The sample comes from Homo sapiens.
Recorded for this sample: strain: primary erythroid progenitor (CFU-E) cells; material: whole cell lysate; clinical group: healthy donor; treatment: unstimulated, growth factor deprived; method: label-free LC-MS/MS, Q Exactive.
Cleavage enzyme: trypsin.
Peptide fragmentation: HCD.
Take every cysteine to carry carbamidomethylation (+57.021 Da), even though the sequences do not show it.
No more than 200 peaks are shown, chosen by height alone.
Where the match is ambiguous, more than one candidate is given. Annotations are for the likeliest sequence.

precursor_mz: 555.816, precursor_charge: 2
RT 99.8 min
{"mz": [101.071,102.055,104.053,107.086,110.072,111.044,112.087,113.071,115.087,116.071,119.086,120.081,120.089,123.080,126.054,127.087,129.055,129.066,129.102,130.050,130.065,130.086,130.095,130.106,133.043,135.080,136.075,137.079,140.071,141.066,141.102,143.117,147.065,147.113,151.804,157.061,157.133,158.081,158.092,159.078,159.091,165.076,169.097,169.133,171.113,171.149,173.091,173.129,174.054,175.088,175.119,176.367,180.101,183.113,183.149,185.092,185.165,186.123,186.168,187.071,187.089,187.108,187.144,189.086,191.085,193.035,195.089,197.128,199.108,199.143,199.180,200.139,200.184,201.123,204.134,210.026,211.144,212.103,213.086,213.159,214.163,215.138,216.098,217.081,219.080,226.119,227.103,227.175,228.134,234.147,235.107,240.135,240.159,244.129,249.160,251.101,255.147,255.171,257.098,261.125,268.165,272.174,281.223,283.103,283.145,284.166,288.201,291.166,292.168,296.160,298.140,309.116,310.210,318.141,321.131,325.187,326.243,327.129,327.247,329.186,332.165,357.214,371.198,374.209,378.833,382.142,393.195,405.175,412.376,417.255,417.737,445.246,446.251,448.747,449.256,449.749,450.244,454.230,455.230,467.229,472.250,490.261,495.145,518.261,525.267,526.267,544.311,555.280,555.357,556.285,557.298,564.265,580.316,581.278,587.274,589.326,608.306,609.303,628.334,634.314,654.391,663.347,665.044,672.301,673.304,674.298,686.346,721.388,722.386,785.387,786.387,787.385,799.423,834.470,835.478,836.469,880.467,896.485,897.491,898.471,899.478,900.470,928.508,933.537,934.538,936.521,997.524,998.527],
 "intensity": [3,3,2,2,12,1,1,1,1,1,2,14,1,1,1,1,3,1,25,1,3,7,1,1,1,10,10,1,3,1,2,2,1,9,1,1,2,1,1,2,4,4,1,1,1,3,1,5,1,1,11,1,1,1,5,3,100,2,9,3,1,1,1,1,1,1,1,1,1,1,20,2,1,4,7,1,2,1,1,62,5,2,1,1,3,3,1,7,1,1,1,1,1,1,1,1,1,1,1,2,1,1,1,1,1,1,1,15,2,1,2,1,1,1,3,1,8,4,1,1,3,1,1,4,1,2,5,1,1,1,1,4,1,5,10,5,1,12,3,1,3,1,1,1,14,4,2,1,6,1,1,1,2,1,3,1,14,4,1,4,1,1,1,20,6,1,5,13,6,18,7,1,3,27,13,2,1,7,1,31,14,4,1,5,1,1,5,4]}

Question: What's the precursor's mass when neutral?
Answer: Neutral mass = 2 × (m/z − 1.00728) = 1109.617 Da.

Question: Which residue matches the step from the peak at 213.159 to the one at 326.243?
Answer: The peaks are 113.084 apart, matching leucine or isoleucine (L/I) with residue mass 113.084.

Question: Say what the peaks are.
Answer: 104.053 [immonium M]; 129.102 [y1-18]; 130.086 [y1-17]; 136.075 [immonium Y]; 137.079 [immonium Y isotope]; 147.113 [y1]; 185.165 [a2]; 186.123 [y2-18]; 186.168 [a2 isotope]; 187.108 [y2-17]; 191.085 [internal M[+15.9949]A-28]; 199.180 [internal LL-28]; 200.184 [internal LL-28 isotope]; 204.134 [y2]; 213.159 [b2]; 214.163 [b2 isotope]; 219.080 [internal M[+15.9949]A]; 227.175 [internal LL]; 235.107 [internal AY]; 251.101 [internal YS]; 261.125 [internal LM[+15.9949]]; 291.166 [y3]; 292.168 [y3 isotope]; 326.243 [b3]; 327.247 [b3 isotope]; 332.165 [internal LM[+15.9949]A]; 374.209 [internal LLM[+15.9949]]; 382.142 [internal M[+15.9949]AY]; 393.195 [y7^2+]; 445.246 [internal LLM[+15.9949]A]; 446.251 [internal LLM[+15.9949]A isotope]; 454.230 [y4]; 455.230 [y4 isotope]; 525.267 [y5]; 526.267 [y5 isotope]; 608.306 [y6-64]; 672.301 [y6]; 673.304 [y6 isotope]; 721.388 [y7-64]; 722.386 [y7-64 isotope]; 785.387 [y7]; 786.387 [y7 isotope]; 787.385 [y7 2nd isotope]; 834.470 [y8-64]; 835.478 [y8-64 isotope]; 880.467 [y8-18]; 898.471 [y8]; 899.478 [y8 isotope]; 933.537 [y9-64]; 934.538 [y9-64 isotope]

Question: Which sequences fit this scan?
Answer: IVLLM[+15.9949]AYSGK
Confidence: very strong

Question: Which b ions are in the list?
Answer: b2 and b3.